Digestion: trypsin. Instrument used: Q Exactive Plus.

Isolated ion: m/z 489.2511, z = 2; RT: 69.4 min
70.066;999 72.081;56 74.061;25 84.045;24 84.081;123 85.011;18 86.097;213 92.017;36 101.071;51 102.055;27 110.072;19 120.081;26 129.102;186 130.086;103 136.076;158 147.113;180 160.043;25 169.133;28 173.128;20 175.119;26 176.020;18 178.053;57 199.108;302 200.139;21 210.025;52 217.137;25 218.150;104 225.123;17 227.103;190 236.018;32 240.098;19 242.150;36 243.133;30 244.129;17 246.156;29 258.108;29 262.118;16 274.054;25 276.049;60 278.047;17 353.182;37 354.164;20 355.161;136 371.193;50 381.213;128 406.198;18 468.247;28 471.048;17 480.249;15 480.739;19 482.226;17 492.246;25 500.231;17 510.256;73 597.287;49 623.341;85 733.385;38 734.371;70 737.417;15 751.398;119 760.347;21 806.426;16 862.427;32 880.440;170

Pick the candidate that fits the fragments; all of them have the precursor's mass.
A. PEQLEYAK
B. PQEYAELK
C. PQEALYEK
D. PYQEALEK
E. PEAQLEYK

It is A, PEQLEYAK.

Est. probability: 99%
Marked peaks:
imm(P): 70.066
imm(E-H2O): 84.045
imm(K-NH3): 84.081
imm(L/I): 86.097
imm(Q): 101.071
imm(E): 102.055
y1-H2O: 129.102
y1-NH3: 130.086
imm(Y): 136.076
y1: 147.113
a2: 199.108
y2-H2O: 200.139
y2: 218.150
int(LE-H2O): 225.123
b2: 227.103
int(EQ-H2O): 240.098
int(QL): 242.150
int(LE): 243.133
int(EQ): 258.108
int(EQL-H2O): 353.182
b3: 355.161
int(EQL): 371.193
y3: 381.213
int(LEY): 406.198
b4: 468.247
parent-H2O++: 480.249
parent-NH3++: 480.739
y4-H2O: 492.246
int(EQLE): 500.231
y4: 510.256
b5: 597.287
y5: 623.341
y6-H2O: 733.385
y6-NH3: 734.371
y6: 751.398
b6: 760.347
y7-H2O: 862.427
y7: 880.440